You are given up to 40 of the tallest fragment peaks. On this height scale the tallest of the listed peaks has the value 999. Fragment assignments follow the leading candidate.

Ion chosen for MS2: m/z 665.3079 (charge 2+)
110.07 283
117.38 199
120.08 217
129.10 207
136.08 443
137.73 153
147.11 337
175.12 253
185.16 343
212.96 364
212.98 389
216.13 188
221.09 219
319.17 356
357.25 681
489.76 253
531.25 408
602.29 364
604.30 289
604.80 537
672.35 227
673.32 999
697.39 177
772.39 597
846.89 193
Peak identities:
ion	m/z
Y immonium	136.08
y1	175.12
b2	221.09
y3	319.17
y5	531.25
y6	602.29
y7	673.32
y8	772.39
Top candidate: YGSSYVAAPDGSR, 0.99
Molecular formula: C57H84N16O21; Theoretical neutral mass: 1328.5997 Da; Precursor mass error: +1.2 ppm; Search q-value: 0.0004; Neutral mass: 1328.601 Da; Residues whose order the peaks leave open: Y1-G2, S3-Y5, P9-D10, G11-S12

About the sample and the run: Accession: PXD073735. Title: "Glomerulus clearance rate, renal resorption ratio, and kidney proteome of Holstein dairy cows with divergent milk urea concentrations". Organism: Bos taurus. The sample: strain: German Holstein; material: kidney cortex and medulla; medium: total mixed ration, 15% crude protein. Cleaved with trypsin. The instrument in this experiment was Q Exactive HF.